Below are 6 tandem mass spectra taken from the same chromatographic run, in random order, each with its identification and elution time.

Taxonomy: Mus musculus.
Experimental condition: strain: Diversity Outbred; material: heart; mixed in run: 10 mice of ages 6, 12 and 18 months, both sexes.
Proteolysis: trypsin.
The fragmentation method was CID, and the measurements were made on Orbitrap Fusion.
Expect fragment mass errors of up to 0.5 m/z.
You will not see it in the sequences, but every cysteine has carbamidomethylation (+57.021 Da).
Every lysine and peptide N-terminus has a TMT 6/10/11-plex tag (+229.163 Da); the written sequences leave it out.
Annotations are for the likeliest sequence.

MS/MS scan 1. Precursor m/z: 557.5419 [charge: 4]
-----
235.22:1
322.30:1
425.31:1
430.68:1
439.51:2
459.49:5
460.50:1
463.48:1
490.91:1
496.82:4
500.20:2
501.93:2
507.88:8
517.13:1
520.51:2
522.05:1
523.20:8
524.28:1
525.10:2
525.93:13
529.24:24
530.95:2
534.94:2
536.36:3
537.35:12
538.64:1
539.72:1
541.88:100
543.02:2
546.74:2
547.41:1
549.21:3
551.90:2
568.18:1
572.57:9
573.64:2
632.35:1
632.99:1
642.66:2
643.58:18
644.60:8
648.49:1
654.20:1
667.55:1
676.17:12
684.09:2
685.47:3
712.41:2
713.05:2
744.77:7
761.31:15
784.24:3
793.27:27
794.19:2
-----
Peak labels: 744.77 [y12++]; 496.82 [y12+++]; 793.27 [y13++ +P]; 529.24 [y13+++]; 459.49 [b2 +TQ]; 572.57 [b3 +L]; 643.58 [b4 +A]; 439.51 [b6++ +PH]; 523.20 [y13-H2O+++]; 676.17 [y11++ or b10-H2O++]; 460.50 [b2 M+1]; 573.64 [b3 M+1]; 644.60 [b4 M+1]
Putative IDs:
1) TQLAPHSEQM[Oxidation]RESLAQR	0.99
RT: 17.2 min

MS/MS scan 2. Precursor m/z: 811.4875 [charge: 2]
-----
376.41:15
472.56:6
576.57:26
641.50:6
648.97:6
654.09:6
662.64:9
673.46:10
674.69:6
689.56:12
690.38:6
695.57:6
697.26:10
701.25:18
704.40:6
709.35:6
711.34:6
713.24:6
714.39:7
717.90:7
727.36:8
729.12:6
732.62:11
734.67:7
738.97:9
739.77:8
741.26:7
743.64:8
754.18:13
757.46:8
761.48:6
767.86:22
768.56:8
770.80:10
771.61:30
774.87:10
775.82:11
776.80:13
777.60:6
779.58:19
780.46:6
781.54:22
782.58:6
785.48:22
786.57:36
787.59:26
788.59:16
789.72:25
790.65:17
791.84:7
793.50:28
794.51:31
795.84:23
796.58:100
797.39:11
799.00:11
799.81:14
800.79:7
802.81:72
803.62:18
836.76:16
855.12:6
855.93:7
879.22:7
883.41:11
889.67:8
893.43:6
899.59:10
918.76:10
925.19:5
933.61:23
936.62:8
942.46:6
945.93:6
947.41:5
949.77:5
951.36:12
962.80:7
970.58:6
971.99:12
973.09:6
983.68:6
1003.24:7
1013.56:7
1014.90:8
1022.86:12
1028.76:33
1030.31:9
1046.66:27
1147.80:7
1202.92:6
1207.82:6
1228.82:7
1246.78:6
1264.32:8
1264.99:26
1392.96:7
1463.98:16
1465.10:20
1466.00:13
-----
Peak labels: 376.41 [y1 +K]; 576.57 [y3 +TV]; 689.56 [y4 +I]; 836.76 [y5 +F]; 949.77 [y6 +I]; 1207.82 [y9 +GSN]; 1264.99 [y10 +G]; 472.56 [b3 +QGG]; 673.46 [b5 +SN]; 786.57 [b6 +I]; 933.61 [b7 +F]; 1046.66 [b8 +I]; 1147.80 [b9 +T]; 768.56 [b6-H2O]; 1028.76 [b8-H2O]; 1228.82 [b10-H2O]; 802.81 [p-H2O++]; 690.38 [y4 M+1]
Putative IDs:
1) QGGSNIFITVK	0.99
RT: 90.3 min

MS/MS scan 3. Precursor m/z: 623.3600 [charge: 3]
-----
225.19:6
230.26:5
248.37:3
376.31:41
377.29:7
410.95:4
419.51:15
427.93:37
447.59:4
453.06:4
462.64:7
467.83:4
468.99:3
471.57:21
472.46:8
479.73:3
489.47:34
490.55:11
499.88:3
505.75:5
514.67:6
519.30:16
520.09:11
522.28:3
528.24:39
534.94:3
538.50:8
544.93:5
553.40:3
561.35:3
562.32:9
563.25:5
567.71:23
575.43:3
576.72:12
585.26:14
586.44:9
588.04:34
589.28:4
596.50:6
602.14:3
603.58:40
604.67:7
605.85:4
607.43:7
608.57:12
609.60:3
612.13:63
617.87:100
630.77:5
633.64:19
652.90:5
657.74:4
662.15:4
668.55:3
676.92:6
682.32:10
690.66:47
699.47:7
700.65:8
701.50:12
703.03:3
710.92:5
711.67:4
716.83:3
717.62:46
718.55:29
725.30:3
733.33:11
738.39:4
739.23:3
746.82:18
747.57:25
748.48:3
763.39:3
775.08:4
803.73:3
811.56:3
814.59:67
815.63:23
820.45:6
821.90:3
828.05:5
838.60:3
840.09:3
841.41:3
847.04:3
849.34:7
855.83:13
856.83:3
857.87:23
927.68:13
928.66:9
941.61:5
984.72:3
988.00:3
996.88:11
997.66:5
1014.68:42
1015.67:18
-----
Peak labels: 376.31 [y1 +K]; 489.47 [y2 +L]; 603.58 [y3 +N]; 717.62 [y4 +N]; 427.93 [y5++ +H]; 941.61 [y6 +S]; 471.57 [y6++]; 528.24 [y7++ +L]; 585.26 [y8++ +D]; 814.59 [b5]; 927.68 [b6 +L]; 1014.68 [b7 +S]; 633.64 [b9++ +HN]; 690.66 [b10++ +N]; 746.82 [b11++ +L]; 576.72 [b8++ or y8-H2O++]; 377.29 [y1 M+1]; 490.55 [y2 M+1]; 604.67 [y3 M+1]; 815.63 [b5 M+1]; 928.66 [b6 M+1]; 1015.67 [b7 M+1]
Putative IDs:
1) LENLDLSHNNLK	0.99
RT: 78.5 min

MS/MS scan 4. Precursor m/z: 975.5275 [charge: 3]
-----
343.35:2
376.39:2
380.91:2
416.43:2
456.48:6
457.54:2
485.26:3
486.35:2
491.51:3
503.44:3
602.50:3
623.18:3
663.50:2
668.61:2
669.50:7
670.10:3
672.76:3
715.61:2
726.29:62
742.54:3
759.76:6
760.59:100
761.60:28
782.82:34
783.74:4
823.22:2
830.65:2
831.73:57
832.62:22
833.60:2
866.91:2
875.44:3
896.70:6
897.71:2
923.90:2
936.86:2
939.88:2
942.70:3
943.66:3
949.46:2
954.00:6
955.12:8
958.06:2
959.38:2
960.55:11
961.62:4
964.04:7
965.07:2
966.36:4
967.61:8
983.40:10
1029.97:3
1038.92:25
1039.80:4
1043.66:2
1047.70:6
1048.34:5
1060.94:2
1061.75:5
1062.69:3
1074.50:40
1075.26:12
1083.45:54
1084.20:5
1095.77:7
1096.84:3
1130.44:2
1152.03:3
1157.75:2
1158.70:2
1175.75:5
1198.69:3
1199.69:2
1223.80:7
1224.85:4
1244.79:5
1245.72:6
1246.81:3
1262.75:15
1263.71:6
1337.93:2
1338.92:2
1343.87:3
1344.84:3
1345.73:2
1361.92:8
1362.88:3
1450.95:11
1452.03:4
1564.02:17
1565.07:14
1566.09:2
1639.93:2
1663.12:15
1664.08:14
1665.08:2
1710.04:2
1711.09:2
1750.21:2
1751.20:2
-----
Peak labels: 376.39 [y1 +K]; 491.51 [y2 +D]; 663.50 [y4 +GD]; 760.59 [y5 +P]; 831.73 [y6 +A]; 960.55 [y7 +E]; 1061.75 [y8 +T]; 1175.75 [y9 +N]; 1262.75 [y10 +S]; 1361.92 [y11 +V]; 343.35 [b1 +I]; 456.48 [b2 +L]; 668.61 [b4 +PD]; 896.70 [b6 +DL]; 967.61 [b7 +A]; 1095.77 [b8 +Q]; 1223.80 [b9 +Q]; 1337.93 [b10 +N]; 1450.95 [b11 +L]; 726.29 [b11++]; 1564.02 [b12 +I]; 782.82 [b12++]; 1663.12 [b13 +V]; 1750.21 [b14 +S]; 983.40 [b16++ +NT]; 1047.70 [b17++ +E]; 1083.45 [b18++ +A]; 742.54 [y5-H2O]; 942.70 [y7-H2O]; 1158.70 [y9-NH3]; 1244.79 [y10-H2O]; 1245.72 [y10-NH3]; 1038.92 [b17-H2O++]; 1074.50 [b18-H2O++]; 457.54 [b2 M+1]; 761.60 [y5 M+1]; 832.62 [y6 M+1]; 897.71 [b6 M+1]; 961.62 [y7 M+1]; 1096.84 [b8 M+1]; 1224.85 [b9 M+1]; 1246.81 [y10-NH3 M+1]; 1263.71 [y10 M+1]; 1338.92 [b10 M+1]; 1362.88 [y11 M+1]; 1452.03 [b11 M+1]; 1565.07 [b12 M+1]; 1664.08 [b13 M+1]; 1751.20 [b14 M+1]
Putative IDs:
1) ILPDDLAQQNLIVSNTEAPGDDK	0.99
RT: 131.3 min

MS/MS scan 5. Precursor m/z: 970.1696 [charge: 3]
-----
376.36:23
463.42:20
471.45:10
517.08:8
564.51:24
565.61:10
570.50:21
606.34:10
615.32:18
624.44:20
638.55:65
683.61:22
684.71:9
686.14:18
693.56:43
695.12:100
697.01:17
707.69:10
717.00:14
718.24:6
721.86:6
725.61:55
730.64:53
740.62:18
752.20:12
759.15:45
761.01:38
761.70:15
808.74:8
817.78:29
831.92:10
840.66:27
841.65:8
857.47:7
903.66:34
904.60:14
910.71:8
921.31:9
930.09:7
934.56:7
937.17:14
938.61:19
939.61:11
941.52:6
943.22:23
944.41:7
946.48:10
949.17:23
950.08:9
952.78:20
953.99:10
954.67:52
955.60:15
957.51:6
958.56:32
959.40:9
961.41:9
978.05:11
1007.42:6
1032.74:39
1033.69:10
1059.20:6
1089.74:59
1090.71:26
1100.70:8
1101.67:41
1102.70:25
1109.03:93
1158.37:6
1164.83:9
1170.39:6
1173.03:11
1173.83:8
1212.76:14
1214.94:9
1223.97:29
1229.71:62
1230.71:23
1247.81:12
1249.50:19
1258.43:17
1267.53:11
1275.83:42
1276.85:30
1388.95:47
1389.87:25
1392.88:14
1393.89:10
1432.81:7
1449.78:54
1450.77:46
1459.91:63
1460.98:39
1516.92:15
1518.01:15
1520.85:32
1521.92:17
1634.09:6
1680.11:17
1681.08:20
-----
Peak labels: 376.36 [y1 +K]; 463.42 [y2 +S]; 564.51 [y3 +T]; 693.56 [y4 +E]; 954.67 [y6 +NF]; 1101.67 [y7 +M[Oxidation]]; 1229.71 [y8 +Q]; 1392.88 [y9 +Y]; 697.01 [y9++]; 1449.78 [y10 +G]; 725.61 [y10++]; 1520.85 [y11 +A]; 761.01 [y11++]; 1634.09 [y12 +L]; 817.78 [y12++]; 910.71 [y13++ +W]; 1170.39 [y18++]; 471.45 [b3 +GAL]; 570.50 [b4 +V]; 683.61 [b5 +L]; 740.62 [b6 +G]; 903.66 [b7 +Y]; 1032.74 [b8 +E]; 517.08 [b8++]; 1089.74 [b9 +G]; 1275.83 [b10 +W]; 1388.95 [b11 +L]; 695.12 [b11++]; 1459.91 [b12 +A]; 730.64 [b12++]; 1516.92 [b13 +G]; 759.15 [b13++]; 1680.11 [b14 +Y]; 978.05 [b16++ +QM[Oxidation]]; 1109.03 [b18++ +NF]; 1223.97 [b20++ +ET]; 1432.81 [y10-NH3]; 930.09 [y14-H2O++]; 686.14 [b11-H2O++]; 1214.94 [b20-H2O++]; 1258.43 [b21-H2O++]; 1247.81 [a10]; 840.66 [y5 or b14++]; 1267.53 [b21++ or y20-H2O++]; 565.61 [y3 M+1]; 684.71 [b5 M+1]; 955.60 [y6 M+1]; 1033.69 [b8 M+1]; 1090.71 [b9 M+1]; 1102.70 [y7 M+1]; 1230.71 [y8 M+1]; 1276.85 [b10 M+1]; 1389.87 [b11 M+1]; 1393.89 [y9 M+1]; 1450.77 [y10 M+1]; 1460.98 [b12 M+1]; 1518.01 [b13 M+1]; 1521.92 [y11 M+1]; 1681.08 [b14 M+1]
Putative IDs:
1) GALVLGYEGWLAGYQM[Oxidation]NFETSK	0.99
RT: 170.5 min

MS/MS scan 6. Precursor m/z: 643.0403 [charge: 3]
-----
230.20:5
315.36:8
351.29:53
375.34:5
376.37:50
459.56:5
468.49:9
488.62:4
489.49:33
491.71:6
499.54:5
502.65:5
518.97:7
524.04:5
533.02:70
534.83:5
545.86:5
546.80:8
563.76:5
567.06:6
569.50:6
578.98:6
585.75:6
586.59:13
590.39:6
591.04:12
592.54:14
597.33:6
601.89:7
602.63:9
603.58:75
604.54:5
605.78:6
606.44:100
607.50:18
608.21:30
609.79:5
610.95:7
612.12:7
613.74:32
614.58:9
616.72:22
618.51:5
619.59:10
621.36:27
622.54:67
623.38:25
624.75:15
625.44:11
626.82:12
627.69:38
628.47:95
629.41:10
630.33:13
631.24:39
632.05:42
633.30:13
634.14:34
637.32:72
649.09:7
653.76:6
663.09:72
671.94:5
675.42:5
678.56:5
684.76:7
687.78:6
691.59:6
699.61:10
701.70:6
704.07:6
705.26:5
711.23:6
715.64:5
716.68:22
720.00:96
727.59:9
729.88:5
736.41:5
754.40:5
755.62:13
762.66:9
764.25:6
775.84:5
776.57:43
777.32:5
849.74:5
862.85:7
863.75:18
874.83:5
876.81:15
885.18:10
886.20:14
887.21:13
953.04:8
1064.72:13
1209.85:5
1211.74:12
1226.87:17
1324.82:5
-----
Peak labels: 376.37 [y1 +K]; 489.49 [y2 +I]; 603.58 [y3 +N]; 716.68 [y4 +L]; 863.75 [y5 +F]; 1226.87 [y8 +FSE]; 613.74 [y8++]; 586.59 [b3 +RTV]; 701.70 [b4 +D]; 351.29 [b4++]; 468.49 [b6++ +FS]; 1064.72 [b7 +E]; 533.02 [b7++]; 1211.74 [b8 +F]; 606.44 [b8++]; 1324.82 [b9 +L]; 663.09 [b9++]; 720.00 [b10++ +N]; 776.57 [b11++ +I]; 699.61 [y4-NH3]; 1209.85 [y8-NH3]; 762.66 [y11-H2O++]; 569.50 [b3-NH3]; 637.32 [p-H2O+++]; 604.54 [y3 M+1]
Putative IDs:
1) RTVDFSEFLNIK	0.99
RT: 129.5 min